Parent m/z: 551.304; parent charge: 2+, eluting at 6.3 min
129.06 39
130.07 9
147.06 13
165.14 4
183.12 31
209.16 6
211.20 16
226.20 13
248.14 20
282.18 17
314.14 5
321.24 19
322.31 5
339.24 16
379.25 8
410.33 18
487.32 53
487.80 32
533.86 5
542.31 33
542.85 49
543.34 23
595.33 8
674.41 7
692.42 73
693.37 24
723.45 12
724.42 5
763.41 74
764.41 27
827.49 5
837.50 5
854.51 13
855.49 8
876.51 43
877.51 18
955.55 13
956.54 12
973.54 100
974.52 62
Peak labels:
| m/z | ion |
|---|---|
| 147.06 | y1 |
| 248.14 | y2 |
| 379.25 | y3 |
| 595.33 | y5 |
| 692.42 | y6 |
| 763.41 | y7 |
| 876.51 | y8 |
| 973.54 | y9 |
| 487.32 | y9^2 |
| 226.20 | b2 |
| 339.24 | b3 |
| 410.33 | b4 |
| 723.45 | b7 |
| 854.51 | b8 |
| 955.55 | b9 |
| 129.06 | y1-18 |
| 674.41 | y6-18 |
| 209.16 | b2-17 |
| 321.24 | b3-18 |
| 837.50 | b8-17 |
| 542.31 | prec-18^2 |
| 693.37 | y6 isotope |
| 724.42 | b7 isotope |
| 764.41 | y7 isotope |
| 855.49 | b8 isotope |
| 877.51 | y8 isotope |
| 974.52 | y9 isotope |
Sequence: KPIAPSEMTK
Chance of being right: 99%
Modifications: none | Calculated monoisotopic mass: 1100.5900 Da | Bond coverage: 8 of 9 | Species: Nitrosopumilus maritimus | Precursor neutral mass: 1100.593 Da | Residues whose order the peaks leave open: S6-E7

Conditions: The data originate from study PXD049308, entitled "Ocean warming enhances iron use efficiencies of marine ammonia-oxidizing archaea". This sample is of Nitrosopumilus maritimus SCM1 origin. Conditions of this sample: strain: SCM1; material: whole cells; medium: trace metal clean medium with 1 mM ammonia. Cleavage enzyme: trypsin. MS used: Orbitrap Fusion. Low-resolution MS/MS; allow 0.5 m/z on fragment masses.